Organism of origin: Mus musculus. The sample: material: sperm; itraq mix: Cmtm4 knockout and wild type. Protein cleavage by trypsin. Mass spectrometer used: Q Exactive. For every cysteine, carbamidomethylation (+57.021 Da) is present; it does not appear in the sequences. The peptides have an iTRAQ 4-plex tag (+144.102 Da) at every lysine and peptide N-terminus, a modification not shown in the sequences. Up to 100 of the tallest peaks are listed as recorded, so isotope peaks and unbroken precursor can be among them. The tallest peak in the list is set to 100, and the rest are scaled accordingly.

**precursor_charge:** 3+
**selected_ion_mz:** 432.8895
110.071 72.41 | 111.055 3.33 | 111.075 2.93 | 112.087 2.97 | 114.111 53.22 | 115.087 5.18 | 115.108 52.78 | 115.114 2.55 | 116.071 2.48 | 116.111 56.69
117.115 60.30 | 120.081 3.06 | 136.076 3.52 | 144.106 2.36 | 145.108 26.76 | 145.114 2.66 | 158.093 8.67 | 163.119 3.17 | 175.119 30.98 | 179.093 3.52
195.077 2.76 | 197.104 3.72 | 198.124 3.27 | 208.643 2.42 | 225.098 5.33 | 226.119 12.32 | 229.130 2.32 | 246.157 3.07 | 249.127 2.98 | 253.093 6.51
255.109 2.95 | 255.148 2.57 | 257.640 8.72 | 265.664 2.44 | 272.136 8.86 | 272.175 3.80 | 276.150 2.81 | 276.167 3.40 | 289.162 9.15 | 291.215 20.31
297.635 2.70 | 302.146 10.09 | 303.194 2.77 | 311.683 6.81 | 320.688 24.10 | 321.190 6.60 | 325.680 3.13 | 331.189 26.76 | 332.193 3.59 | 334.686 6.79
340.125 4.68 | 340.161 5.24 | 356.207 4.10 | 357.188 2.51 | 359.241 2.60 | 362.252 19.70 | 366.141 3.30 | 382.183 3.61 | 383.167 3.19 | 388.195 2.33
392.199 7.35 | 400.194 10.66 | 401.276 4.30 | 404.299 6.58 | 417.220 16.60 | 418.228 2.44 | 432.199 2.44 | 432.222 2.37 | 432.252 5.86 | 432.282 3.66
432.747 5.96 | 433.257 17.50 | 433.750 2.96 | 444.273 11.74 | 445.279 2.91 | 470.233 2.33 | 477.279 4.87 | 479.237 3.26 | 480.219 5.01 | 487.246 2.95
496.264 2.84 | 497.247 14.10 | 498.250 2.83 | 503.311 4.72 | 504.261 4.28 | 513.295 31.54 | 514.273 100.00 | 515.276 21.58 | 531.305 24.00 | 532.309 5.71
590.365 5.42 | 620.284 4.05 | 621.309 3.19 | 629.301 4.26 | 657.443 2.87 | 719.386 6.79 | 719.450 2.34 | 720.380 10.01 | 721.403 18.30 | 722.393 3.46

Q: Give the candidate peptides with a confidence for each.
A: WISHDPQNR
Match confidence: 99%
Other contenders: none in contention

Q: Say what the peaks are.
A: 110.071 is immonium H | 111.075 is immonium H M+1 | 112.087 is immonium R-NH3 | 114.111 is reporter | 115.108 is reporter | 115.114 is reporter | 116.111 is reporter | 117.115 is reporter | 145.108 is cleaved tag | 158.093 is y1-NH3 | 175.119 is y1 | 197.104 is internal SH-CO | 198.124 is internal PQ-CO | 225.098 is internal SH | 226.119 is internal PQ | 249.127 is y4-NH3++ | 253.093 is internal HD | 257.640 is y4++ | 272.136 is y2-NH3 | 289.162 is y2 | 303.194 is a1 | 325.680 is b4-H2O++ | 331.189 is b1 | 332.193 is b1 M+1 | 334.686 is b4++ | 340.125 is internal SHD | 340.161 is internal PQN | 392.199 is b5++ | 400.194 is y3-NH3 | 417.220 is y3 | 444.273 is b2 | 445.279 is b2 M+1 | 496.264 is y4-H2O | 497.247 is y4-NH3 | 498.250 is y4-NH3 M+1 | 503.311 is a3 | 513.295 is b3-H2O | 514.273 is y4 | 515.276 is y4 M+1 | 531.305 is b3 | 532.309 is b3 M+1 | 629.301 is y5

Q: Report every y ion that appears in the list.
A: y1, y2, y3, y4 and y5.